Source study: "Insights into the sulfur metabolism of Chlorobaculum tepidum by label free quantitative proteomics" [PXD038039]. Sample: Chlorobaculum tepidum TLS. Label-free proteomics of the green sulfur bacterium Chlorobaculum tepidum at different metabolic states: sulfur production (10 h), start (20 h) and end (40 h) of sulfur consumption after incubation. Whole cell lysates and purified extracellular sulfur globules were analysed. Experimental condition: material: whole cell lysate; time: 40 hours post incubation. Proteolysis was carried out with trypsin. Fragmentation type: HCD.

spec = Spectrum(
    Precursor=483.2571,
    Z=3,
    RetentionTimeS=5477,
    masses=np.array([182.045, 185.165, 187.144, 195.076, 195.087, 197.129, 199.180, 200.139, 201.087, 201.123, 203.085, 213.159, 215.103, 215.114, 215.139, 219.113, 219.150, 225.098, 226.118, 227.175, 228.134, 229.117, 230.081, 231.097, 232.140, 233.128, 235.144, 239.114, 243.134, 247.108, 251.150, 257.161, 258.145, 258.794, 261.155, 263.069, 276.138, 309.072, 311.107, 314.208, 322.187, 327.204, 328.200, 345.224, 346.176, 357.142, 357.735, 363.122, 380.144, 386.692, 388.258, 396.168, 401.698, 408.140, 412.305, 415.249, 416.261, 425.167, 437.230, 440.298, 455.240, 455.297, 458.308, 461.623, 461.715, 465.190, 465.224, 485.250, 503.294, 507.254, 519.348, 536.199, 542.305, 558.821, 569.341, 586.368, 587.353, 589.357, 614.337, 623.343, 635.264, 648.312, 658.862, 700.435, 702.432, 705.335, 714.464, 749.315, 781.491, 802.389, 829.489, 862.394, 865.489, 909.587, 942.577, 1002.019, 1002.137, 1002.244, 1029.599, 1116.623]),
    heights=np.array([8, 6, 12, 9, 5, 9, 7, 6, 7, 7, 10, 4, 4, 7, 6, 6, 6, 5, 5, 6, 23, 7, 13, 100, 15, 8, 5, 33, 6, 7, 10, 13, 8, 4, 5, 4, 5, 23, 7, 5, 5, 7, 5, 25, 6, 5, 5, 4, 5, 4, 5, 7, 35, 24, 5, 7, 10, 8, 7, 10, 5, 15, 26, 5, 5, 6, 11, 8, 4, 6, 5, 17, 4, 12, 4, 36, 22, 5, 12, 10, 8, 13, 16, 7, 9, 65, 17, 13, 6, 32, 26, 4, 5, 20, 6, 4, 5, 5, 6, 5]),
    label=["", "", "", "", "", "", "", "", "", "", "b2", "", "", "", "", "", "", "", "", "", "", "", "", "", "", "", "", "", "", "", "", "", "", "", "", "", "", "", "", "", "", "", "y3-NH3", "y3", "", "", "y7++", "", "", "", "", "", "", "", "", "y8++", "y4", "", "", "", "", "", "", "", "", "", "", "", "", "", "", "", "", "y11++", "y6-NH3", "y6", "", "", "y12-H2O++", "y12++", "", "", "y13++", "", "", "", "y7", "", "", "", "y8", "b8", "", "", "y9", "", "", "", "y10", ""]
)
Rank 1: MAESSIDKGIAGLR, probability 0.98
Modifications: none
Molecular formula: C60H106N18O21S
Calculated mass: 1446.7501 Da
Intensity explained: 19%
Bonds covered: 10 of 13
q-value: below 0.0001
Protein match: Membrane protein, putative (CT0740, Q8KEE9)
Position in protein: 286-299
Order not shown by the fragments: G9-I10, G12-R14
Probably mixed in: YPGYYFR (2+), giving y2 (322.187), y3 (485.250), y4 (648.312), y5 (705.335), y6 (802.389)